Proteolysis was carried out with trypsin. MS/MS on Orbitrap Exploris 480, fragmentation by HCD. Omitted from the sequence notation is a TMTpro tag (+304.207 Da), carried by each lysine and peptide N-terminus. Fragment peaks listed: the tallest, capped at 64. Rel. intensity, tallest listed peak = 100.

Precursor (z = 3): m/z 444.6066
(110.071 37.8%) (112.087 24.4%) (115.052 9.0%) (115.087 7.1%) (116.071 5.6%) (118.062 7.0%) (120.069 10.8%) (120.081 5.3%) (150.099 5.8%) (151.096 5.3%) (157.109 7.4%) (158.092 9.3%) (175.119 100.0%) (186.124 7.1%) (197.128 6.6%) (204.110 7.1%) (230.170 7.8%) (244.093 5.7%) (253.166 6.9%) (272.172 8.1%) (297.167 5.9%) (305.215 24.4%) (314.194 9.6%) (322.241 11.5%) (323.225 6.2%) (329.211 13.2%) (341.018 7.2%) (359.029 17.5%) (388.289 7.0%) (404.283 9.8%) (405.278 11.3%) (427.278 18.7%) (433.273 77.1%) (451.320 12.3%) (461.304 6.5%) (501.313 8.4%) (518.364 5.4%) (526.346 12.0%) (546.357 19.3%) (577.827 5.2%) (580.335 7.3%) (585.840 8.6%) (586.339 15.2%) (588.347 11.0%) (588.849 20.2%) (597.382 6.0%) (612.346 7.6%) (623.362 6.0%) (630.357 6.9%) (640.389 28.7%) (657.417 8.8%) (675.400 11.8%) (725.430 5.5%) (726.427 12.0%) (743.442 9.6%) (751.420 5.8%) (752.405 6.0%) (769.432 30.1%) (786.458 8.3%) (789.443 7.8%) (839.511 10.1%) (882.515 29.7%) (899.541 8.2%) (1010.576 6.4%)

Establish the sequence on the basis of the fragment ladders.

In neutral form, the 3+ precursor at m/z 444.6066 has a mass of 1330.798 Da.

Start at 19.018 (water plus a proton) and follow the y series from the C-terminus:
y1 175.119: +156.101 = R
y? 657.417: +482.298 = a gap (residues unknown)
y? 786.458: +129.041 = E
y? 899.541: +113.083 = L/I
Remaining mass between the last y ion and MH+: 432.26 = Q with the terminal +304.21

b series (read from the N-terminus; start 1.007, a proton):
b1 433.273: +432.266 = Q with the terminal +304.21
b2 546.357: +113.084 = L/I
b3 675.400: +129.043 = E
b4 789.443: +114.043 = N

Joining the ladders at b 789.443 and y 175.119: 368.25 = a gap (residues unknown)

So far the sequence reads QLEN{368.25}R, with masses in place of the unread parts. L stands for leucine or isoleucine, which have the same mass.

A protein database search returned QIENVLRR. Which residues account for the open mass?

VLR weighs 368.254, for the gap of 368.25.
Its calculated mass is 1330.801 Da, and the precursor gives 1330.798.

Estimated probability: 99%
Fragment matches:
immonium R-NH3	112.087
y1-H2O	157.109
y1-NH3	158.092
y1	175.119
int(EN)	244.093
intact tag	305.215
y2-NH3	314.194
y5++	329.211
a1	405.278
y3-NH3	427.278
b1	433.273
a2	518.364
y4-NH3	526.346
b2	546.357
y5-NH3	640.389
y5	657.417
b3	675.400
y6-NH3	769.432
y6	786.458
b4	789.443
y7-NH3	882.515
y7	899.541